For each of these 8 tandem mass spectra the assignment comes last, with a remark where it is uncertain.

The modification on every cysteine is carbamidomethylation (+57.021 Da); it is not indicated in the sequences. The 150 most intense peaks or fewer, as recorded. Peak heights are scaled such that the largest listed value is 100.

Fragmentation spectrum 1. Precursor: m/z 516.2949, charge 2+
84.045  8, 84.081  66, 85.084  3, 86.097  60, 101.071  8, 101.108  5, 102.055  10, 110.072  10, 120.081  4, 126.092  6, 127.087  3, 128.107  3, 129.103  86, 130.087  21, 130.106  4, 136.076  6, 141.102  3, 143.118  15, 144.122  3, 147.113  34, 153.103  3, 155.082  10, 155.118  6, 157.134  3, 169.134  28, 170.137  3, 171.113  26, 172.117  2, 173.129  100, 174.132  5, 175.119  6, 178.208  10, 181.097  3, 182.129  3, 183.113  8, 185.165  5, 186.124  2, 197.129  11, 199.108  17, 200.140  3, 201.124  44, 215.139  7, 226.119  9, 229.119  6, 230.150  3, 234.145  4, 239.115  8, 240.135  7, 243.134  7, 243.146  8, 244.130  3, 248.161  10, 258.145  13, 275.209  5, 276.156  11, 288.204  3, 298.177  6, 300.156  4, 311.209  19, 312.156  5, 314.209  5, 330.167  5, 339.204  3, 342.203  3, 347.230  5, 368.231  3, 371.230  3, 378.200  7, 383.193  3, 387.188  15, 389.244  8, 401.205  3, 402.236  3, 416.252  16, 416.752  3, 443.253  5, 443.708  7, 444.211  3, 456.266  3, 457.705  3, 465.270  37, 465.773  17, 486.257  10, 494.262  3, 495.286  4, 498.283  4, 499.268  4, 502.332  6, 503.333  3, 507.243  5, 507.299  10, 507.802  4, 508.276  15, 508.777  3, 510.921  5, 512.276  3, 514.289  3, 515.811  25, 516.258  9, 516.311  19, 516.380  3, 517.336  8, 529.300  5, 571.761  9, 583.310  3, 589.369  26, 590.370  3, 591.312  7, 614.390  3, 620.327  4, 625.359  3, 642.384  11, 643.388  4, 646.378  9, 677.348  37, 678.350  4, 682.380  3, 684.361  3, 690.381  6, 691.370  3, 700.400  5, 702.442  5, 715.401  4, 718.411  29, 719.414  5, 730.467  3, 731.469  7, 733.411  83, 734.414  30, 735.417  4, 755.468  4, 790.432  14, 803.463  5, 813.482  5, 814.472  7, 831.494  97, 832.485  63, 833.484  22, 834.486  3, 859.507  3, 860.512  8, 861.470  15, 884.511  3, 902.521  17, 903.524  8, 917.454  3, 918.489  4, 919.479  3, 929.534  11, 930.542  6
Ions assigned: 147.113 y1 +K, 234.145 y2 +S, 378.200 y4 +SG, 507.243 y5 +E, 620.327 y6 +I, 677.348 y7 +G, 790.432 y8 +I, 861.470 y9 +A, 171.113 b1 +[Acetyl]-K, 129.103 y1-H2O, 130.087 y1-NH3, 143.118 a1, 84.045 imm. E-H2O, 84.081 imm. K-NH3, 86.097 imm. L/I, 101.108 imm. K, 102.055 imm. E, 85.084 imm. K-NH3 isotope, 130.106 y1-H2O isotope, 144.122 a1 isotope, 172.117 b1 isotope, 678.350 y7 isotope
Candidate sequences:
1) [Acetyl]-KAIGIESGSK (very likely)
Modifications: acetylation on the N-terminus
Precursor error: +9.1 ppm
Explained intensity: 25%

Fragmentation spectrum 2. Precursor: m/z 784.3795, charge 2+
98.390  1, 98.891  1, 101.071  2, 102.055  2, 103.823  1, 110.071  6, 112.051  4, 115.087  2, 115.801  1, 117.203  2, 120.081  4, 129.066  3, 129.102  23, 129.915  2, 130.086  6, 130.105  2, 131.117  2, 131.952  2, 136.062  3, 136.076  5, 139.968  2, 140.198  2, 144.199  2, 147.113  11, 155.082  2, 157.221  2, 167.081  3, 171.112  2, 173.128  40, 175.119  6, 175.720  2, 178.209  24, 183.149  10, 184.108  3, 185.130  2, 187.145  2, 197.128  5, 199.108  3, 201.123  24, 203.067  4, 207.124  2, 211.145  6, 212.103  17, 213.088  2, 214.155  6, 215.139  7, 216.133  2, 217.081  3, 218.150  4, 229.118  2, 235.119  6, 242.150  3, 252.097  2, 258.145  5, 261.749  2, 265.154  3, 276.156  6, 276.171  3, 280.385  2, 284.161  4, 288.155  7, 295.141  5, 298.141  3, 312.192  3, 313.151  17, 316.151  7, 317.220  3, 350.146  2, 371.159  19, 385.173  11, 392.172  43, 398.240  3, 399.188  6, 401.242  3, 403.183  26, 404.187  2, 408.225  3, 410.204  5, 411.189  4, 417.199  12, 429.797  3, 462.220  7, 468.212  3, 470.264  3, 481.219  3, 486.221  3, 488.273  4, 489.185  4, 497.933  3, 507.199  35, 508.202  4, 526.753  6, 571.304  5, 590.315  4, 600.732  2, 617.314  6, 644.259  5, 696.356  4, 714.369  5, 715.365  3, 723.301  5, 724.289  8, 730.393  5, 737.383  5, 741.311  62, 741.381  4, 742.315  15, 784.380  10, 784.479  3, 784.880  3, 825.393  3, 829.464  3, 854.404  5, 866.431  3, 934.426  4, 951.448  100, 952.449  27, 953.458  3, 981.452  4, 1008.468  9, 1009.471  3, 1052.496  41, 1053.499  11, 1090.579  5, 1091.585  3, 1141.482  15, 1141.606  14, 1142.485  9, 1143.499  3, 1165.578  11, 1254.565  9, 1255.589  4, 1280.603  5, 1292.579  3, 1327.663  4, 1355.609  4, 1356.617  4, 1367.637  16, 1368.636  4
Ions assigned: 175.119 y1 +R, 392.172 y3 +GC, 507.199 y4 +N[Deamidated], 644.259 y5 +H, 741.311 y6 +P, 951.448 y8 +PI, 1052.496 y9 +T, 526.753 y9++, 1165.578 y10 +I, 1280.603 y11 +D, 1367.637 y12 +S, 201.123 b2 +SI, 288.155 b3 +S, 403.183 b4 +D, 617.314 b6 +IT, 714.369 b7 +P, 489.185 y4-H2O, 724.289 y6-NH3, 934.426 y8-NH3, 385.173 b4-H2O, 696.356 b7-H2O, 173.128 a2, 784.380 parent++, 171.112 internal-TP-CO, 183.149 internal-PI-CO, 187.145 internal-IT-CO, 197.128 internal-IT-H2O, 199.108 internal-TP, 203.067 internal-SD, 207.124 internal-PH-CO, 211.145 internal-PI, 215.139 internal-IT, 229.118 internal-DI, 235.119 internal-PH, 298.141 internal-ISD-H2O, 312.192 internal-ITP, 316.151 internal-ISD, 350.146 internal-PHN[Deamidated], 417.199 internal-SDIT, 110.071 imm. H, 404.187 b4 isotope, 508.202 y4 isotope, 715.365 b7 isotope, 742.315 y6 isotope, 784.880 parent++ isotope, 952.449 y8 isotope, 953.458 y8 2nd isotope, 1053.499 y9 isotope, 1368.636 y12 isotope
Candidate sequences:
1) SISDITPIPHN[Deamidated]GCR (near certain)
Modifications: deamidation on N11
Precursor error: -1.0 ppm
Explained intensity: 60%

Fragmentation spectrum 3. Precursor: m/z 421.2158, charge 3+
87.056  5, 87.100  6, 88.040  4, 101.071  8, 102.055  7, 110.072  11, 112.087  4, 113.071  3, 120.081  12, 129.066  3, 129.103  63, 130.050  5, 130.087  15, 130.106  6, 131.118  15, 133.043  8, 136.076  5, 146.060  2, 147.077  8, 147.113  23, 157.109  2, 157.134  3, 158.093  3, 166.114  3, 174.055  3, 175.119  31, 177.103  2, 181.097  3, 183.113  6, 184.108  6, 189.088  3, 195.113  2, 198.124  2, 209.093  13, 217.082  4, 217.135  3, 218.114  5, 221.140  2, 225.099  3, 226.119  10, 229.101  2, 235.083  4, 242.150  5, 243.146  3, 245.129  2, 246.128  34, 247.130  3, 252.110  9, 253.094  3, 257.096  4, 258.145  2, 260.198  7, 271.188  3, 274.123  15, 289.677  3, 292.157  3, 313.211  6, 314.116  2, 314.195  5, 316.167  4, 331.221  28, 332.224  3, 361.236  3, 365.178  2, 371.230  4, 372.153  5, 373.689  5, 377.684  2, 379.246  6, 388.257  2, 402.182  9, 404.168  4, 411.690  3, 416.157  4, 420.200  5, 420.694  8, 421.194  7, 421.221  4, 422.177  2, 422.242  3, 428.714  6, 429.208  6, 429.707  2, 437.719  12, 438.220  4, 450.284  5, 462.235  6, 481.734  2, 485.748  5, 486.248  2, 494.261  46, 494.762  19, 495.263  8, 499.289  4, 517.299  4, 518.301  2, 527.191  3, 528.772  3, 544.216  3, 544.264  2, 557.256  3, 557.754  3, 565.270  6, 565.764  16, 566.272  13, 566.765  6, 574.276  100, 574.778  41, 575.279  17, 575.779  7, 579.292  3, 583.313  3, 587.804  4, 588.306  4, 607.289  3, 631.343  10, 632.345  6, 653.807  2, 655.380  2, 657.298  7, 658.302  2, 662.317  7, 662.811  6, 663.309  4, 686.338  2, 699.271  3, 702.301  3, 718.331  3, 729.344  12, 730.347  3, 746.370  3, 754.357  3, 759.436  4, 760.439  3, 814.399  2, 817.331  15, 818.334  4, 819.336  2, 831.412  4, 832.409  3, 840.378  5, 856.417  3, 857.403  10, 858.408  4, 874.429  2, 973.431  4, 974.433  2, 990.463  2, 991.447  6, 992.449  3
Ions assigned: 175.119 y1 +R, 331.221 y2 +R, 166.114 y2++, 583.313 y4 +HD, 292.157 y4++, 746.370 y5 +Y, 373.689 y5++, 874.429 y6 +Q, 437.719 y6++, 494.261 y7++ +I, 574.276 y8++ +C, 274.123 b2 +IC, 157.109 y1-H2O, 158.093 y1-NH3, 313.211 y2-H2O, 314.195 y2-NH3, 729.344 y5-NH3, 365.178 y5-NH3++, 856.417 y6-H2O, 857.403 y6-NH3, 428.714 y6-H2O++, 485.748 y7-NH3++, 565.270 y8-H2O++, 565.764 y8-NH3++, 246.128 a2, 225.099 internal-HD-CO, 242.150 internal-IQ, 253.094 internal-HD, 402.182 internal-CIQ, 416.157 internal-YHD, 544.216 internal-QYHD, 88.040 imm. D, 101.071 imm. Q, 110.072 imm. H, 112.087 imm. R-NH3, 133.043 imm. C(cam), 136.076 imm. Y, 247.130 a2 isotope, 332.224 y2 isotope, 438.220 y6++ isotope, 486.248 y7-NH3++ isotope, 494.762 y7++ isotope, 495.263 y7++ 2nd isotope, 566.272 y8-NH3++ isotope, 566.765 y8-NH3++ 2nd isotope, 574.778 y8++ isotope, 575.279 y8++ 2nd isotope, 575.779 y8++ 3rd isotope, 730.347 y5-NH3 isotope, 858.408 y6-NH3 isotope
Candidate sequences:
1) ICIQYHDRR selected as M+1 (near certain)
Modifications: only the fixed ones
Explained intensity: 52%

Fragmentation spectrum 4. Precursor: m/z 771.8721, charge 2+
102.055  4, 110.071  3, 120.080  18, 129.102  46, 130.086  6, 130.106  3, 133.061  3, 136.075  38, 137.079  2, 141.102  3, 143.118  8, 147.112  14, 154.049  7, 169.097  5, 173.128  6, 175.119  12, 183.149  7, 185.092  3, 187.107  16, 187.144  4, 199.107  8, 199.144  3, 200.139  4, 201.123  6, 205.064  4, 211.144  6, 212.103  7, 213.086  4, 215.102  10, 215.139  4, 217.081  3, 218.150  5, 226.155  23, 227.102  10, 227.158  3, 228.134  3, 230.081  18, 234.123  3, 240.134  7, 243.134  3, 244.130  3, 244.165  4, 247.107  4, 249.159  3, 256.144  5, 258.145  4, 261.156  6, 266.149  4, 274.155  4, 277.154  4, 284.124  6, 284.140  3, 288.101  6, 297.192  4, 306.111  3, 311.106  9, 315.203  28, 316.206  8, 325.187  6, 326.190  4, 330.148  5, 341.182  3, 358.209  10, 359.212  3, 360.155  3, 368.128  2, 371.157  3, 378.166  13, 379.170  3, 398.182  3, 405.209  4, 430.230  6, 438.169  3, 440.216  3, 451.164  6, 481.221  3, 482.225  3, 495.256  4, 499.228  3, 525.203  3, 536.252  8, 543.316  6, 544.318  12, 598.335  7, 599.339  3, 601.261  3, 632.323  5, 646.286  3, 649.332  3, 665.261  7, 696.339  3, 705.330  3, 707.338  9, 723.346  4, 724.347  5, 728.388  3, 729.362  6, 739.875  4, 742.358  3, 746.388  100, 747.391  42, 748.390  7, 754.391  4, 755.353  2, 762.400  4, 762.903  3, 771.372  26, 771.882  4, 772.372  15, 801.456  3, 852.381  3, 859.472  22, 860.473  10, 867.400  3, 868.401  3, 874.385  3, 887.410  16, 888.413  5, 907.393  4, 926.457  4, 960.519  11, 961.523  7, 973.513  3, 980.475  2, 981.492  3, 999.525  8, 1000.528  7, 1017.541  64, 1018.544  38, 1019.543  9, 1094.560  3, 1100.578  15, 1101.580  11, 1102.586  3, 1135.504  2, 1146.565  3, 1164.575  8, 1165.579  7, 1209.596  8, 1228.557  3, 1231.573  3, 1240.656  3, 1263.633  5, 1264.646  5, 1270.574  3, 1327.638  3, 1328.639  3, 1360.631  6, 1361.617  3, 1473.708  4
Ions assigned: 175.119 y1 +R, 405.209 y3 +TE, 536.252 y4 +M, 649.332 y5 +L, 746.388 y6 +P, 859.472 y7 +I, 960.519 y8 +T, 1017.541 y9 +G, 1164.575 y10 +M[Oxidation], 1327.638 y11 +Y, 215.102 b2 +DV, 378.166 b3 +Y, 525.203 b4 +M[Oxidation], 729.362 y6-NH3, 999.525 y9-H2O, 1100.578 y10-CH4SO, 1146.565 y10-H2O, 1263.633 y11-CH4SO, 360.155 b3-H2O, 665.261 b6-H2O, 187.107 a2, 771.372 parent++, 288.101 internal-M[Oxidation]GT-H2O, 306.111 internal-M[Oxidation]GT, 368.128 internal-YM[Oxidation]G, 102.055 imm. E, 136.075 imm. Y, 137.079 imm. Y isotope, 379.170 b3 isotope, 747.391 y6 isotope, 748.390 y6 2nd isotope, 771.882 parent++ isotope, 860.473 y7 isotope, 961.523 y8 isotope, 1000.528 y9-H2O isotope, 1018.544 y9 isotope, 1019.543 y9 2nd isotope, 1101.580 y10-CH4SO isotope, 1102.586 y10-CH4SO 2nd isotope, 1165.579 y10 isotope, 1264.646 y11-CH4SO isotope, 1328.639 y11 isotope
Candidate sequences:
1) DVYM[Oxidation]GTIPLMTER selected as M+1 (near certain)
Modifications: oxidation on M4
Explained intensity: 48%

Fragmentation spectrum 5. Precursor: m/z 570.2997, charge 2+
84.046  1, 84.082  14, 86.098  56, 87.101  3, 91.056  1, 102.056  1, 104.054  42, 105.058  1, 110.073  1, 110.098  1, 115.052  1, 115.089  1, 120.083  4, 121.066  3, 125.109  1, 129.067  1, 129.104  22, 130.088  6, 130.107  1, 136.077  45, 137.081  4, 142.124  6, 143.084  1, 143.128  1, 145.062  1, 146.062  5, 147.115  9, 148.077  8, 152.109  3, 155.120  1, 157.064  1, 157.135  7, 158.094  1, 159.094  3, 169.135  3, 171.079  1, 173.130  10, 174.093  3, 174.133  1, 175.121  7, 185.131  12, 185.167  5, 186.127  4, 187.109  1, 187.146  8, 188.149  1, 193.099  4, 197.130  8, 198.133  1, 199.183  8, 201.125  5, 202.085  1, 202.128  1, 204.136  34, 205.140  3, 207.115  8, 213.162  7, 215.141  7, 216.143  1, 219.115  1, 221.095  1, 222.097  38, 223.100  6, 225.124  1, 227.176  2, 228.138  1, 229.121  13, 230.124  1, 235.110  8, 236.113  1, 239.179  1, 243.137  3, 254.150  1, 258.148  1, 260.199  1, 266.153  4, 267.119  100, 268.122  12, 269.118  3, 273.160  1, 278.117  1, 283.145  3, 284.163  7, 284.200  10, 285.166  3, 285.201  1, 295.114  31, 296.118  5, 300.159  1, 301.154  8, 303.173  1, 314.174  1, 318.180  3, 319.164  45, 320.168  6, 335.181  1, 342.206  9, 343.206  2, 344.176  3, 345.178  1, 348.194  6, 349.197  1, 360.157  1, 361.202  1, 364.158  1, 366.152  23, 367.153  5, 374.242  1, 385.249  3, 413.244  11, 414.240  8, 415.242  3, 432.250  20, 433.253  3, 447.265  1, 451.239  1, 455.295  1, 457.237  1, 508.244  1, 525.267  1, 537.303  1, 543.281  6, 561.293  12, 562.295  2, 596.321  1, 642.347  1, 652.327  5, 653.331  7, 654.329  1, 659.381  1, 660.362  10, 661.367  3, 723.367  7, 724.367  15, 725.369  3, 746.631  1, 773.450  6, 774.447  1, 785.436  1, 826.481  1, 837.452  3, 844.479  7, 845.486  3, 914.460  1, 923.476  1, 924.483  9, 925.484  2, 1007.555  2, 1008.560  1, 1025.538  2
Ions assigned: 147.115 y1 +K, 204.136 y2 +G, 319.164 y3 +N[Deamidated], 432.250 y4 +I, 561.293 y5 +E, 660.362 y6 +V, 773.450 y7 +L, 844.479 y8 +A, 1007.555 y9 +Y, 295.114 b2 +MY, 366.152 b3 +A, 129.104 y1-H2O, 130.088 y1-NH3, 186.127 y2-H2O, 187.109 y2-NH3, 301.154 y3-H2O, 414.240 y4-H2O, 543.281 y5-H2O, 642.347 y6-H2O, 826.481 y8-H2O, 267.119 a2, 157.135 internal-AL-CO, 185.131 internal-AL, 185.167 internal-LV-CO, 201.125 internal-VE-CO, 207.115 internal-YA-CO, 213.162 internal-LV, 215.141 internal-EI-CO, 225.124 internal-EI-H2O, 229.121 internal-VE, 235.110 internal-YA, 243.137 internal-EI, 284.200 internal-ALV, 342.206 internal-LVE, 348.194 internal-YAL, 413.244 internal-ALVE, 447.265 internal-YALV, 455.295 internal-LVEI, 457.237 internal-VEIN[Deamidated], 84.046 imm. E-H2O, 84.082 imm. K-NH3, 86.098 imm. L/I, 102.056 imm. E, 104.054 imm. M, 136.077 imm. Y, 87.101 imm. L/I isotope, 105.058 imm. M isotope, 130.107 y1-H2O isotope, 137.081 imm. Y isotope, 202.128 internal-VE-CO isotope, 205.140 y2 isotope, 216.143 internal-EI-CO isotope, 230.124 internal-VE isotope, 236.113 internal-YA isotope, 268.122 a2 isotope, 285.201 internal-ALV isotope, 296.118 b2 isotope, 320.168 y3 isotope, 343.206 internal-LVE isotope, 349.197 internal-YAL isotope, 367.153 b3 isotope, 415.242 y4-H2O isotope, 433.253 y4 isotope, 562.295 y5 isotope, 661.367 y6 isotope, 774.447 y7 isotope, 845.486 y8 isotope, 1008.560 y9 isotope
Candidate sequences:
1) MYALVEIN[Deamidated]GK selected as M+1 (near certain)
Modifications: deamidation on N8
Explained intensity: 73%

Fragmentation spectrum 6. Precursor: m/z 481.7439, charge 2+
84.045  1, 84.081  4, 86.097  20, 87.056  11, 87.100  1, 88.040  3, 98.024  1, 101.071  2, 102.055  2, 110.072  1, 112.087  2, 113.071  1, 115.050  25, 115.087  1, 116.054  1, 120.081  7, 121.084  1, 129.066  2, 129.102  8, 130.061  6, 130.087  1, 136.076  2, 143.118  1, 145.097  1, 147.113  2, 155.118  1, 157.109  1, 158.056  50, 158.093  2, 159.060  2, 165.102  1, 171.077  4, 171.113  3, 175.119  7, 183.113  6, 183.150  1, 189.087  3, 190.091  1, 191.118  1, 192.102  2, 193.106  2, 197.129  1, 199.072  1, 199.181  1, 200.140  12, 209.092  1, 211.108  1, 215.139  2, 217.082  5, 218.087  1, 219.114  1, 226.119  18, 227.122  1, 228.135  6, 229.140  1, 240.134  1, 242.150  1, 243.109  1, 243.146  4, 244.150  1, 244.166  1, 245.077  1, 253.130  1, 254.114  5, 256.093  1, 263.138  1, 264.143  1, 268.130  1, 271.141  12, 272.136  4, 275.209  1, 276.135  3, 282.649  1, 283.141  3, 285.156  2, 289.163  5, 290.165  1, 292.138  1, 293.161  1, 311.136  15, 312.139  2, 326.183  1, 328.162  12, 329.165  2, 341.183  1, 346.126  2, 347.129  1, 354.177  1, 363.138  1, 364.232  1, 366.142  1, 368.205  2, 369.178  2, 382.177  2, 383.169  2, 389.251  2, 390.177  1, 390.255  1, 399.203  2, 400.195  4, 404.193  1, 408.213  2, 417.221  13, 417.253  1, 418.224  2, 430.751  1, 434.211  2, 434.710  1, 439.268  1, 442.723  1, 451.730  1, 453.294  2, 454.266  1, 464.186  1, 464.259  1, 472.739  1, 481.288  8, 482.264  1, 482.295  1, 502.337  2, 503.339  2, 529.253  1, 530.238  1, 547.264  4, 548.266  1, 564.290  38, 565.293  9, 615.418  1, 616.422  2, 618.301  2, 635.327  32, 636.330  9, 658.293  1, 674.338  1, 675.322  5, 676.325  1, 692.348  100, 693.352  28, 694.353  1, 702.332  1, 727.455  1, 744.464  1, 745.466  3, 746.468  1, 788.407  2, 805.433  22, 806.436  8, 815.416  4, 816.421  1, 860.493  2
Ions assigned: 175.119 y1 +R, 289.163 y2 +N, 417.221 y3 +Q, 564.290 y4 +F, 282.649 y4++, 635.327 y5 +A, 692.348 y6 +G, 805.433 y7 +L, 157.109 y1-H2O, 158.093 y1-NH3, 272.136 y2-NH3, 400.195 y3-NH3, 547.264 y4-NH3, 618.301 y5-NH3, 675.322 y6-NH3, 788.407 y7-NH3, 129.066 a1, 242.150 a2, 472.739 parent-NH3++, 143.118 internal-LG-CO, 171.113 internal-LG, 191.118 internal-AF-CO, 219.114 internal-AF, 243.109 internal-QN, 276.135 internal-FQ, 390.177 internal-FQN, 404.193 internal-GAFQ, 84.045 imm. Q-NH3, 86.097 imm. L/I, 87.056 imm. N, 101.071 imm. Q, 112.087 imm. R-NH3, 120.081 imm. F, 87.100 imm. L/I isotope, 121.084 imm. F isotope, 290.165 y2 isotope, 418.224 y3 isotope, 548.266 y4-NH3 isotope, 565.293 y4 isotope, 636.330 y5 isotope, 676.325 y6-NH3 isotope, 693.352 y6 isotope, 694.353 y6 2nd isotope, 806.436 y7 isotope
Candidate sequences:
1) [Acetyl]-NLGAFQNR selected as M+1 (likely)
2) [Acetyl]-N[Deamidated]LGAFQNR (long shot)
A deamidated peptide is hard to tell from a heavier isotope of the unmodified one.

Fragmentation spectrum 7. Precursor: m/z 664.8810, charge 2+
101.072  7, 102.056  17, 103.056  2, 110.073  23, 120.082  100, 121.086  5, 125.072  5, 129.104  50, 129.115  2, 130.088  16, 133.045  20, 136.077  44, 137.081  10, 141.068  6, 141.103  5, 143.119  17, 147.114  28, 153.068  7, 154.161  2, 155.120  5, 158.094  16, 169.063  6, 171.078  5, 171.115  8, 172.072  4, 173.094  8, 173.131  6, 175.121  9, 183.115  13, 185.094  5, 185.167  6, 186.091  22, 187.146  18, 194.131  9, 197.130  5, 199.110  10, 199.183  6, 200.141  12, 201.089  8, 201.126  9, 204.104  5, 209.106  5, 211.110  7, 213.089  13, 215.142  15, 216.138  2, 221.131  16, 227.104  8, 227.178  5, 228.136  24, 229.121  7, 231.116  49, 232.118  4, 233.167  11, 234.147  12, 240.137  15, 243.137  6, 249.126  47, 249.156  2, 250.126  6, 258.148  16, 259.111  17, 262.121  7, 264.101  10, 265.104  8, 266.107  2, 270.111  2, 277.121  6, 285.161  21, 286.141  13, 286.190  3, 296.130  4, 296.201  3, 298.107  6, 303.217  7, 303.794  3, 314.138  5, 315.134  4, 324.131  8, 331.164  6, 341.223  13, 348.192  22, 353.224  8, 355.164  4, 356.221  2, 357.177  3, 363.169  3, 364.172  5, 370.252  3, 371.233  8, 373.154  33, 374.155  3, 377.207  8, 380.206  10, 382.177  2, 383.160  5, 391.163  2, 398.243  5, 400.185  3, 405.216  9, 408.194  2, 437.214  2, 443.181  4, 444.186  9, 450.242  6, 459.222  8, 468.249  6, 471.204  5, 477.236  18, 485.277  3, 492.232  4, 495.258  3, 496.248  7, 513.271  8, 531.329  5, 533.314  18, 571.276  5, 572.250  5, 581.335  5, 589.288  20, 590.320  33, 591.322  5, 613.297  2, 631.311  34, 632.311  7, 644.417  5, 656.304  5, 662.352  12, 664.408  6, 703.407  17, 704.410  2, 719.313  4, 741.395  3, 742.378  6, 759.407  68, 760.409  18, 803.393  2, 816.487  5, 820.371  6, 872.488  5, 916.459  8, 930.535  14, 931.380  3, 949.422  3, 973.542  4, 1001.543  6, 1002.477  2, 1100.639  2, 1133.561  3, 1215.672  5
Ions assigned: 147.114 y1 +K, 234.147 y2 +S, 348.192 y3 +N, 477.236 y4 +E, 590.320 y5 +L, 703.407 y6 +I, 816.487 y7 +L, 930.535 y8 +N, 1100.639 y10 +GI, 1215.672 y11 +N[Deamidated], 229.121 b2 +IN[Deamidated], 286.141 b3 +G, 513.271 b5 +IN, 129.104 y1-H2O, 130.088 y1-NH3, 216.138 y2-H2O, 331.164 y3-NH3, 459.222 y4-H2O, 211.110 b2-H2O, 495.258 b5-H2O, 496.248 b5-NH3, 201.126 a2, 258.148 a3, 485.277 a5, 102.056 imm. E, 591.322 y5 isotope, 704.410 y6 isotope
Candidate sequences:
1) IN[Deamidated]GINLILENSK (very likely)
Modifications: deamidation on N2
Precursor error: +9.6 ppm
Explained intensity: 21%

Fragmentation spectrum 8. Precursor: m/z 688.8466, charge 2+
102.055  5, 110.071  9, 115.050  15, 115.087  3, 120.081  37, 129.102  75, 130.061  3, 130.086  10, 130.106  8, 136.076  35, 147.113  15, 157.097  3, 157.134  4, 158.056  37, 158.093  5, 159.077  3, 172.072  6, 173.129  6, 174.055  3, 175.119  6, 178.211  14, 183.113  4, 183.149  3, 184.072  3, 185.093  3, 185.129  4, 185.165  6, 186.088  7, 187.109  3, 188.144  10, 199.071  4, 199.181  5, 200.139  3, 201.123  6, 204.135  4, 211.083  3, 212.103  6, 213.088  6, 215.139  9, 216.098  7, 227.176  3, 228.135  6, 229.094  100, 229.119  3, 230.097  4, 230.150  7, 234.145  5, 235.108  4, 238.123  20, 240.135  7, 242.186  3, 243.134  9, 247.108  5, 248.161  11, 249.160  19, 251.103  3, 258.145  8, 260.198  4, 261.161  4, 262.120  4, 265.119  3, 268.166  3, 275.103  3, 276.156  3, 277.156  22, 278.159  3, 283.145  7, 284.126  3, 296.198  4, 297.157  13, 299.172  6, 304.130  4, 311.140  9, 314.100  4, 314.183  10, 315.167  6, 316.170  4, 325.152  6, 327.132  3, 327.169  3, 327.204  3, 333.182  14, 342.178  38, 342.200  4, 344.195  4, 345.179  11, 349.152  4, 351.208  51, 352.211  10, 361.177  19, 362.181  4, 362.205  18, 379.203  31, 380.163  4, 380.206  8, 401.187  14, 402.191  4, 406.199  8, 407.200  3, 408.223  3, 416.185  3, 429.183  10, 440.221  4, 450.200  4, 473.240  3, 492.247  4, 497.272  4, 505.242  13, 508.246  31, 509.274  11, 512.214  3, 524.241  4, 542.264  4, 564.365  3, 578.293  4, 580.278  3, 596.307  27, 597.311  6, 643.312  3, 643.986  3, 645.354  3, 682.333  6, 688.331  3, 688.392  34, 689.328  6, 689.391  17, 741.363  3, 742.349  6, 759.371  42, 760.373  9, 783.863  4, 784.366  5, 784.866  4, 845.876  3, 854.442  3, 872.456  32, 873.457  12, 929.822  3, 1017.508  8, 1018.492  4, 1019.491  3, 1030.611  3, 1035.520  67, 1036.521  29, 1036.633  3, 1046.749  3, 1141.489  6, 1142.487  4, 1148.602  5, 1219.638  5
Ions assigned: 147.113 y1 +K, 248.161 y2 +T, 362.205 y3 +N, 509.274 y4 +F, 596.307 y5 +S, 759.371 y6 +Y, 872.456 y7 +L, 1035.520 y8 +Y, 1148.602 y9 +I, 1219.638 y10 +A, 129.102 y1-H2O, 130.086 y1-NH3, 230.150 y2-H2O, 344.195 y3-H2O, 345.179 y3-NH3, 492.247 y4-NH3, 578.293 y5-H2O, 741.363 y6-H2O, 742.349 y6-NH3, 854.442 y7-H2O, 1017.508 y8-H2O, 1018.492 y8-NH3, 349.152 internal-SFN, 440.221 internal-YLY, 450.200 internal-SFNT, 512.214 internal-YSFN, 120.081 imm. F, 136.076 imm. Y, 130.106 y1-H2O isotope, 597.311 y5 isotope, 760.373 y6 isotope, 873.457 y7 isotope, 1019.491 y8-NH3 isotope, 1036.521 y8 isotope
Candidate sequences:
1) [Acetyl]-N[Deamidated]AIYLYSFNTK (very likely)
Modifications: acetylation on the N-terminus and deamidation on N1
Precursor error: +9.2 ppm
Explained intensity: 35%

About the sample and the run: The sample is from Borreliella burgdorferi. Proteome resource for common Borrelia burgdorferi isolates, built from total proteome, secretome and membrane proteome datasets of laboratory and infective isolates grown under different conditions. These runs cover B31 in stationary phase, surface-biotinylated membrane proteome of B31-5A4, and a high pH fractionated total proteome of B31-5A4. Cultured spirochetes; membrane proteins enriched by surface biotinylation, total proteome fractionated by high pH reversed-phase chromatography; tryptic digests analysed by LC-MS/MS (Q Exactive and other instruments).